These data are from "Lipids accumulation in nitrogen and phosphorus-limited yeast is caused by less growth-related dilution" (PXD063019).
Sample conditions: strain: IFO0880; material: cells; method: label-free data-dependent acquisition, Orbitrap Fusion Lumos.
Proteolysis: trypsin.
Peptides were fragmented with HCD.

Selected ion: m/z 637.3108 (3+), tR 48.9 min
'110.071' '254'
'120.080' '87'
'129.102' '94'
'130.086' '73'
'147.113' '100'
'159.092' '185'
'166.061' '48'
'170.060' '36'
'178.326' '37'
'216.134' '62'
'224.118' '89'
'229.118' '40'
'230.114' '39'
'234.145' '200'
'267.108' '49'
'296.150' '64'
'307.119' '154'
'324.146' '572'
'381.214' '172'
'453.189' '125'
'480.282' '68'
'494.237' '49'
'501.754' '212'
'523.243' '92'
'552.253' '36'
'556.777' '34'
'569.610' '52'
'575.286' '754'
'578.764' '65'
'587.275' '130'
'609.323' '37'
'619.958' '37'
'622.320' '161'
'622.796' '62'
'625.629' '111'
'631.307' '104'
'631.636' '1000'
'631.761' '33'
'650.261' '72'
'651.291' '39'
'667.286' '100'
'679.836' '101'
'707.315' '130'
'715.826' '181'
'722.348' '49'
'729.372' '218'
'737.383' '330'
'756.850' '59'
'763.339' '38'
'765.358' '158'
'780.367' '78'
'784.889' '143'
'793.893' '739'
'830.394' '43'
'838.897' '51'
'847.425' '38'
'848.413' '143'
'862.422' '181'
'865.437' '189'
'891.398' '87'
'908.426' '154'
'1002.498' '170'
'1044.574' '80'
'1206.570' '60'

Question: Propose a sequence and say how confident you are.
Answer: WHEVDLQHQGAEVFSK
Probability: 99%

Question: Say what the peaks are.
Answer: 110.071 (imm. H); 120.080 (imm. F); 129.102 (y1-H2O+); 130.086 (y1-NH3+); 147.113 (y1+); 159.092 (imm. W); 216.134 (y2-H2O+); 229.118 (internal EV); 234.145 (y2+); 267.108 (internal HE); 296.150 (a2+); 324.146 (b2+); 381.214 (y3+); 453.189 (b3+); 480.282 (y4+); 494.237 (internal DLQH); 501.754 (y9++); 523.243 (b8++); 552.253 (b4+); 556.777 (y10-H2O++); 575.286 (y15+++); 578.764 (b9-NH3++); 587.275 (b9++); 609.323 (y5+); 622.320 (y11++); 631.307 (parent-H2O+++); 631.636 (parent-NH3+++); 667.286 (b5+); 679.836 (y12++); 707.315 (b12-NH3++); 715.826 (b12++); 729.372 (y13++); 737.383 (y7+); 756.850 (b13-NH3++); 765.358 (b13++); 780.367 (b6+); 784.889 (y14-H2O++); 793.893 (y14++); 838.897 (b14++); 847.425 (y8-H2O+); 848.413 (y8-NH3+); 862.422 (y15++); 865.437 (y8+); 891.398 (b7-NH3+); 908.426 (b7+); 1002.498 (y9+)